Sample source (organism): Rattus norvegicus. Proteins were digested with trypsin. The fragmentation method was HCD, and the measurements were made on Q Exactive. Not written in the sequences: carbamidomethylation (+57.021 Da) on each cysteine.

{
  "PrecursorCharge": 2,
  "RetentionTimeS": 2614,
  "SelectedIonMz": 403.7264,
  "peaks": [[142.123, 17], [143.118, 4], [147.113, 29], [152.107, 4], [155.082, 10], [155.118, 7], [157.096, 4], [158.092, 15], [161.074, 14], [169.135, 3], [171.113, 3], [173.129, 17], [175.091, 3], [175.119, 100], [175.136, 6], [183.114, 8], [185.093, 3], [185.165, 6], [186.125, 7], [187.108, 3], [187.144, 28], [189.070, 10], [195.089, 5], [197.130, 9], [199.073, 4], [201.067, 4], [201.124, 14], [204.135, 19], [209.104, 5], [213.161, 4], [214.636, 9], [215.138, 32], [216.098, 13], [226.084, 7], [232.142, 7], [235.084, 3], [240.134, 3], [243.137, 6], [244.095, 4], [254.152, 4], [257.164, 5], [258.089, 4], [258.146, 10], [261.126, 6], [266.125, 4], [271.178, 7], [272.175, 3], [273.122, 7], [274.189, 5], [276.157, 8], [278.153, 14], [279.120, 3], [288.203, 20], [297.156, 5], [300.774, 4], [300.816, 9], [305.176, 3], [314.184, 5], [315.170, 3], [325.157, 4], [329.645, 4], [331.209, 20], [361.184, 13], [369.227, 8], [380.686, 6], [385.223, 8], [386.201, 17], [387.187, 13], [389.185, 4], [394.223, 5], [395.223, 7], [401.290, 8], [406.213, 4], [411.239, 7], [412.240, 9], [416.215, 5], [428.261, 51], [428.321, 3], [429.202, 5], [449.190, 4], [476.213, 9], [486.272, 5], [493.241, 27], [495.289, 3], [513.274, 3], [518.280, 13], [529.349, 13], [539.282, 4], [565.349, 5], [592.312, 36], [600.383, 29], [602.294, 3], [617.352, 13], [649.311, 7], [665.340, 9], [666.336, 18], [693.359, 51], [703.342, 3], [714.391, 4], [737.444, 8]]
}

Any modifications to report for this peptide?
None.

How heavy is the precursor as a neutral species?
805.438 Da, found by subtracting 1.00728 from the m/z and multiplying the difference by 2.

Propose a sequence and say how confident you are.
  ITVSQMK [confident]

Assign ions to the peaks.
147.113 is y1, 278.153 is y2, 406.213 is y3, 493.241 is y4, 592.312 is y5, 693.359 is y6, 215.138 is b2, 261.126 is y2-NH3, 389.185 is y3-NH3, 476.213 is y4-NH3, 197.130 is b2-H2O, 187.144 is a2, 416.215 is internal TVSQ

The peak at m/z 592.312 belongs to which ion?
The peak at m/z 592.312 is assigned to y5, which represents the last 5 residues (VSQMK), charge 1+.

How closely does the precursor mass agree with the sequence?
The calculated m/z comes out at 403.7257, for an error of +1.8 ppm.

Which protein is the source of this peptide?
Ferric-chelate reductase 1 (Frrs1, A0A8I6A9S0), residues 73 to 79.

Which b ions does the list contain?
b2.